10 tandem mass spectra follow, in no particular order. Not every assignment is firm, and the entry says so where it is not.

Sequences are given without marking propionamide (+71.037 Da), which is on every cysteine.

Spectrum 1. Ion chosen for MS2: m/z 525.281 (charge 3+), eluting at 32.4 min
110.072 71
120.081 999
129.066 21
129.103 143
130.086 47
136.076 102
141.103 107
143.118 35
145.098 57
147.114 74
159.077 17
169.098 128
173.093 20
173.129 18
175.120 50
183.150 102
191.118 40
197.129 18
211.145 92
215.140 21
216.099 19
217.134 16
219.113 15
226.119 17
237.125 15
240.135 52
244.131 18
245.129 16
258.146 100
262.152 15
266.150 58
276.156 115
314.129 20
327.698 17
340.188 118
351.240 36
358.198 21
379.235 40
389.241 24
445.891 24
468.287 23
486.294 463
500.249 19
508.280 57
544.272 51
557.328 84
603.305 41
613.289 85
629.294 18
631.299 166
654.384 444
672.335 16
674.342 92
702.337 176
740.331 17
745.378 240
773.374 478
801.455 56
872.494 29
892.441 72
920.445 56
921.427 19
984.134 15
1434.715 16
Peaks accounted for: 147.114: y1+ +K | 276.156: y2+ +E | 389.241: y3+ +I | 486.294: y4+ +P | 557.328: y5+ +A | 654.384: y6+ +P | 327.698: y6++ | 801.455: y7+ +F | 872.494: y8+ +A | 544.272: b4+ | 631.299: b5+ +S | 702.337: b6+ +A | 773.374: b7+ +A | 920.445: b8+ +F | 129.103: y1-H2O+ | 130.086: y1-NH3+ | 258.146: y2-H2O+ | 468.287: y4-H2O+ | 314.129: b2-NH3+ | 613.289: b5-H2O+ | 500.249: b9-H2O++ | 603.305: a5+ | 674.342: a6+ | 745.378: a7+ | 141.103: int(PA-CO) | 159.077: int(SA) | 169.098: int(PA) | 183.150: int(PI-CO) | 191.118: int(AF-CO) | 211.145: int(PI) | 217.134: int(FP-CO) | 219.113: int(AF) | 245.129: int(FP) | 266.150: int(PAP) | 340.188: int(PIE) | 379.235: int(PAPI) | 508.280: int(PAPIE) | 120.081: imm(F)
Best candidate: CRVNSAAFPAPIEK (99%)
Explained intensity: 86%

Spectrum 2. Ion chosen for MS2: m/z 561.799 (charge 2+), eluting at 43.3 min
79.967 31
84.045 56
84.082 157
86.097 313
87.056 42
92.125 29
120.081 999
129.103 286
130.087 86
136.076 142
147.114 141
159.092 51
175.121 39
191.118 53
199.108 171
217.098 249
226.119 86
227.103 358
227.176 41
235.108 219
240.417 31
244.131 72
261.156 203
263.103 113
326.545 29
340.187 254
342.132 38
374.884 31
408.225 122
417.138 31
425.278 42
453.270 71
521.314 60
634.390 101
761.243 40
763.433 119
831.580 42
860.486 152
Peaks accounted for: 147.114: y1+ +K | 261.156: y2+ +N | 408.225: y3+ +F | 521.314: y4+ +L | 634.390: y5+ +L | 763.433: y6+ +E | 860.486: y7+ +P | 263.103: b2+ +FD | 129.103: y1-H2O+ | 130.087: y1-NH3+ | 244.131: y2-NH3+ | 235.108: a2+ | 199.108: int(PE-CO) | 227.103: int(PE) | 227.176: int(LL) | 340.187: int(PEL) | 342.132: int(DPE) | 453.270: int(PELL) | 84.045: imm(E-H2O) | 84.082: imm(K-NH3) | 86.097: imm(L/I) | 87.056: imm(N) | 120.081: imm(F)
Best candidate: FDPELLFNK (99%)
Explained intensity: 82% | Species: Homo sapiens

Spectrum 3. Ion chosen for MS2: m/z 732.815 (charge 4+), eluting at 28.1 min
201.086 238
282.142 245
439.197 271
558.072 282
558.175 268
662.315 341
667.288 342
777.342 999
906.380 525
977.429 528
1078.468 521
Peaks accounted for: 662.315: y5+ | 777.342: y6+ +D | 906.380: y7+ +E | 977.429: y8+ +A | 1078.468: y9+ +T
Best candidate: KREEEEEEEGSIM[Oxidation]NGSTAEDEEQTR (60%)

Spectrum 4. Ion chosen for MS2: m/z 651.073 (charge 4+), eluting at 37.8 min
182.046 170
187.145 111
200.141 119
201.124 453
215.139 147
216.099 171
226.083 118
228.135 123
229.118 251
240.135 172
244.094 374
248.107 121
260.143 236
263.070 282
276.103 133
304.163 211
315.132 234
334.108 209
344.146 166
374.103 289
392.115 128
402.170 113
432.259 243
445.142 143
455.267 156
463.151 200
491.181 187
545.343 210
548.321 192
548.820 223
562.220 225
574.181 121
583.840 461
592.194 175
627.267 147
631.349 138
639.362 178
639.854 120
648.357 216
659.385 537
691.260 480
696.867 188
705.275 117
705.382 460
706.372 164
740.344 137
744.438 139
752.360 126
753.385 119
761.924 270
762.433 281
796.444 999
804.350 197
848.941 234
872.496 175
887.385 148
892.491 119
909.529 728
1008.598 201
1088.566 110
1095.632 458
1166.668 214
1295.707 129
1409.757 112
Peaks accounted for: 304.163: y2+ +ER | 432.259: y3+ +K | 545.343: y4+ +L | 659.385: y5+ +N | 796.444: y6+ +H | 909.529: y7+ +L | 455.267: y7++ | 1008.598: y8+ +V | 1095.632: y9+ +S | 548.321: y9++ | 1166.668: y10+ +A | 583.840: y10++ | 1295.707: y11+ +E | 648.357: y11++ | 1409.757: y12+ +N | 705.382: y12++ | 761.924: y13++ +L | 848.941: y14++ +C | 753.385: y19+++ | 229.118: b2+ +VE | 344.146: b3+ +D | 491.181: b4+ +M[Oxidation] | 562.220: b5+ +A | 691.260: b6+ +E | 804.350: b7+ +L | 892.491: y7-NH3+ | 639.362: y11-H2O++ | 639.854: y11-NH3++ | 696.867: y12-NH3++ | 627.267: b6-CH4SO+ | 740.344: b7-CH4SO+ | 887.385: b8-H2O+ | 201.124: a2+ | 187.145: int(LT-CO) | 200.141: int(LN-CO) | 215.139: int(LT) | 216.099: int(NE-CO) | 226.083: int(NE-H2O) | 228.135: int(LN) | 244.094: int(NE) | 248.107: int(TC-CO) | 263.070: int(DM[Oxidation]) | 276.103: int(TC) | 315.132: int(NEA) | 334.108: int(DM[Oxidation]A) | 374.103: int(EDM[Oxidation]-H2O) | 392.115: int(EDM[Oxidation]) | 463.151: int(EDM[Oxidation]A) | 548.820: y9++ isotope
Best candidate: VEDM[Oxidation]AELTCLNEASVLHNLKER (99%)
Explained intensity: 84% | Species: Homo sapiens

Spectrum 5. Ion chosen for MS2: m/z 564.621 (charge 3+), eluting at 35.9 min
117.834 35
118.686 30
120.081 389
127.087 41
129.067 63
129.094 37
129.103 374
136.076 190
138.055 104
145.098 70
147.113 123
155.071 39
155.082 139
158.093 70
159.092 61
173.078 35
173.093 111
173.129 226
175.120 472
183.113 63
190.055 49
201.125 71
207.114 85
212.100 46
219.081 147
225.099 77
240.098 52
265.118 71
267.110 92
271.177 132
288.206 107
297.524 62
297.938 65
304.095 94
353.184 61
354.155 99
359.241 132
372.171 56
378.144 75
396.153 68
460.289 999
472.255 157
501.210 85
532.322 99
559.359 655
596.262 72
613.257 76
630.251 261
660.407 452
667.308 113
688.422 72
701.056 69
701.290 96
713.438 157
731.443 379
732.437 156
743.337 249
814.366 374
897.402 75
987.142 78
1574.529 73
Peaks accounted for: 175.120: y1+ +R | 288.206: y2+ +L | 359.241: y3+ +A | 460.289: y4+ +T | 559.359: y5+ +V | 660.407: y6+ +T | 731.443: y7+ +A | 372.171: b3+ +FSH | 501.210: b4+ +E | 630.251: b5+ +E | 743.337: b6+ +I | 814.366: b7+ +A | 667.308: b12++ | 158.093: y1-NH3+ | 271.177: y2-NH3+ | 713.438: y7-H2O+ | 354.155: b3-H2O+ | 207.114: a2+ | 145.098: int(AT-CO) | 155.082: int(AT-H2O) | 173.093: int(AT) | 173.129: int(TV-CO) | 183.113: int(TV-H2O) | 201.125: int(TV) | 219.081: int(AM[Oxidation]) | 225.099: int(SH) | 267.110: int(HE) | 378.144: int(HEE-H2O) | 396.153: int(HEE) | 120.081: imm(F)
Best candidate: FSHEEIAM[Oxidation]ATVTALR (99%)
Explained intensity: 71% | Species: Homo sapiens

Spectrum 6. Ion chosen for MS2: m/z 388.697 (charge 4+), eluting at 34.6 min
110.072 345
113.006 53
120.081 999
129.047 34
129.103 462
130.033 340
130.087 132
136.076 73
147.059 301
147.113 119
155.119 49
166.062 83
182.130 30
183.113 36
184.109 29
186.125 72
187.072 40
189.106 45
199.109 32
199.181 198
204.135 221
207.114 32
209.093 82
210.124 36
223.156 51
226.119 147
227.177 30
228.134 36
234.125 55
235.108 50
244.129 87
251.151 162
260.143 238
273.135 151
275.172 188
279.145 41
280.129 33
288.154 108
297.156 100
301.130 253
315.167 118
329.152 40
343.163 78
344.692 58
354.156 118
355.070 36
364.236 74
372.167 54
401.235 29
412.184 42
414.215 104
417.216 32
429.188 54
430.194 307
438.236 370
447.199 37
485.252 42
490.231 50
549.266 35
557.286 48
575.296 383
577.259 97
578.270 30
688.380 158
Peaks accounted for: 147.113: y1+ +K | 204.135: y2+ +G | 275.172: y3+ +A | 438.236: y4+ +Y | 575.296: y5+ +H | 288.154: y5++ | 688.380: y6+ +I | 344.692: y6++ | 401.235: y7++ +I | 244.129: b2+ +DK | 315.167: b3+ +A | 430.194: b4+ +D | 577.259: b5+ +F | 129.103: y1-H2O+ | 130.087: y1-NH3+ | 186.125: y2-H2O+ | 226.119: b2-H2O+ | 297.156: b3-H2O+ | 412.184: b4-H2O+ | 280.129: b5-H2O++ | 549.266: a5+ | 187.072: int(AD) | 199.181: int(II-CO) | 207.114: int(YA-CO) | 223.156: int(IH-CO) | 227.177: int(II) | 235.108: int(YA) | 251.151: int(IH) | 273.135: int(HY-CO) | 301.130: int(HY) | 364.236: int(IIH) | 372.167: int(HYA) | 414.215: int(IHY) | 429.188: int(HYAG) | 485.252: int(IHYA) | 110.072: imm(H) | 120.081: imm(F) | 136.076: imm(Y)
Best candidate: DKADFCIIHYAGK (99%)
Explained intensity: 75%

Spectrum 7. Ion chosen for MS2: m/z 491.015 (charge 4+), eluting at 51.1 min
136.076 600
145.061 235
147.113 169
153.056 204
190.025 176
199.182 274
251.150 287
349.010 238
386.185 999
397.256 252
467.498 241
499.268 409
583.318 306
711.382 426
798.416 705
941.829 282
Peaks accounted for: 147.113: y1+ +K | 397.256: y3+ +HL | 583.318: y5+ +GE | 711.382: y7+ +GA | 798.416: y8+ +S | 386.185: b3+ +TFH | 499.268: b4+ +I | 145.061: int(SG) | 251.150: int(HI) | 136.076: imm(Y)
Best candidate: TFHIFYQLLSGAGEHLK (90%)
Explained intensity: 76% | Species: Homo sapiens

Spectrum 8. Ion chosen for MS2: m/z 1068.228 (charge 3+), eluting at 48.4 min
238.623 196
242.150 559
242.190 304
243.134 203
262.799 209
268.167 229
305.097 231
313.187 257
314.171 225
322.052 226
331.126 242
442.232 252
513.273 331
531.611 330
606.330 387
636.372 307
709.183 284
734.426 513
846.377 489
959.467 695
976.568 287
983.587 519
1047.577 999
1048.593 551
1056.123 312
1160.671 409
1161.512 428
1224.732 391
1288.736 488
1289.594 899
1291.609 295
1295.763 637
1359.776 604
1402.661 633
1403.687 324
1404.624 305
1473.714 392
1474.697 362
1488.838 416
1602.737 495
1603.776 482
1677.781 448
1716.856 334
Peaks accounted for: 606.330: y5+ | 734.426: y6+ +K | 976.568: y8+ +EL | 1047.577: y9+ +A | 1160.671: y10+ +I | 1288.736: y11+ +Q | 1359.776: y12+ +A | 242.190: b2+ +KL | 846.377: b8+ | 959.467: b9+ +L | 1161.512: b11+ +SD | 1289.594: b12+ +Q | 1402.661: b13+ +I | 1473.714: b14+ +A | 1602.737: b15+ +E | 983.587: y9-CH4SO+ | 1224.732: y11-CH4SO+ | 242.150: int(QI) | 243.134: int(LE) | 313.187: int(QIA) | 314.171: int(IAE) | 331.126: int(SDQ) | 442.232: int(QIAE)
Best candidate: KLEGDSTDLSDQIAELQAQIAELKM[Oxidation]QLAK (99%)
Explained intensity: 61% | Species: Homo sapiens

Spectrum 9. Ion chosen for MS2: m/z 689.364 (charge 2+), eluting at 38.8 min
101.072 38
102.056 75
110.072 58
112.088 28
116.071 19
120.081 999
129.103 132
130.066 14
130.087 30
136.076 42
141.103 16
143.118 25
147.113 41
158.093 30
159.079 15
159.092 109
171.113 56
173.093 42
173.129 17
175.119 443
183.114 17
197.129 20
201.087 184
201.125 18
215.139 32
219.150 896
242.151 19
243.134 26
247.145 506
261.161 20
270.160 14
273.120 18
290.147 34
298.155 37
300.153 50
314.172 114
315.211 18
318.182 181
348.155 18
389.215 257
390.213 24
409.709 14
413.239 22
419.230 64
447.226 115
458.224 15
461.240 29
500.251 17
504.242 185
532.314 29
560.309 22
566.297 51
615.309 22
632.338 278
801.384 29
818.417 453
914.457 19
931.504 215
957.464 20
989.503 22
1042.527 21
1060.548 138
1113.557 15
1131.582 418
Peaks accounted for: 175.119: y1+ +R | 290.147: y2+ +D | 389.215: y3+ +V | 504.242: y4+ +D | 632.338: y5+ +K | 818.417: y6+ +W | 409.709: y6++ | 931.504: y7+ +L | 1060.548: y8+ +E | 1131.582: y9+ +A | 566.297: y9++ | 247.145: b2+ +FV | 318.182: b3+ +A | 447.226: b4+ +E | 560.309: b5+ +L | 989.503: b8+ +WKD | 158.093: y1-NH3+ | 273.120: y2-NH3+ | 615.309: y5-NH3+ | 801.384: y6-NH3+ | 1042.527: y8-H2O+ | 219.150: a2+ | 419.230: a4+ | 532.314: a5+ | 143.118: int(VA-CO) | 171.113: int(VA) | 173.093: int(AE-CO) | 201.087: int(AE) | 215.139: int(EL-CO) | 243.134: int(EL) | 314.172: int(AEL) | 413.239: int(VAEL) | 458.224: int(KDVD) | 500.251: int(AELW) | 102.056: imm(E) | 112.088: imm(R-NH3) | 120.081: imm(F) | 159.092: imm(W)
Best candidate: FVAELWKDVDR (99%)
Explained intensity: 89% | Species: Homo sapiens

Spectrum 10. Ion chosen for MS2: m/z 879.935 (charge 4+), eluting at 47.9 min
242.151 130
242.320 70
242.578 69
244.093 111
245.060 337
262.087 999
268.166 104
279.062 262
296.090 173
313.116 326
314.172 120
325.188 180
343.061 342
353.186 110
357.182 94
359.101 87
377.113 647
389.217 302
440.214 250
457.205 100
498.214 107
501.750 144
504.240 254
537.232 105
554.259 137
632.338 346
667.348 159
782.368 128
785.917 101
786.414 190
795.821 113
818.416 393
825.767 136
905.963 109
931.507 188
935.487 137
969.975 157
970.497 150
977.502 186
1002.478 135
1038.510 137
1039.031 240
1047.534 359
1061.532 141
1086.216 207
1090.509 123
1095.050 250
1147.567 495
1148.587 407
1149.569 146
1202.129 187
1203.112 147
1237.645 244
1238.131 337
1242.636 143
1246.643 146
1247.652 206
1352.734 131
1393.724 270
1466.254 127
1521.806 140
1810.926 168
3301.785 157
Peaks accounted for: 389.217: y3+ +VDR | 504.240: y4+ +D | 632.338: y5+ +K | 818.416: y6+ +W | 931.507: y7+ +L | 1147.567: y9+ +SE | 1246.643: y10+ +V | 1393.724: y11+ +F | 1521.806: y12+ +K | 1810.926: y15+ +SSD | 905.963: y15++ | 969.975: y16++ +Q | 1038.510: y17++ +H | 1095.050: y18++ +L | 1202.129: y20++ +TL | 1237.645: y21++ +A | 977.502: y25+++ | 1047.534: y27+++ +PL | 262.087: b2+ +NM[Oxidation] | 377.113: b3+ +D | 245.060: b2-NH3+ | 313.116: b3-CH4SO+ | 359.101: b3-H2O+ | 325.188: int(PLN) | 440.214: int(DPLN) | 457.205: int(LNDN) | 554.259: int(PLNDN) | 1247.652: y10+ isotope
Best candidate: NM[Oxidation]DPLNDNIATLLHQSSDKFVSELWKDVDR (99%)
Explained intensity: 58% | Species: Homo sapiens

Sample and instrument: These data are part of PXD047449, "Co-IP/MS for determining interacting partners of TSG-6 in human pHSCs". The biological source of the sample is Homo sapiens. The sample: material: primary hepatic stellate cells; treatment: vehicle (PBS); time: 1 h; extract: anti-His tag co-immunoprecipitation. The peptides come from proteins digested with trypsin. Measured on Orbitrap Fusion (HCD).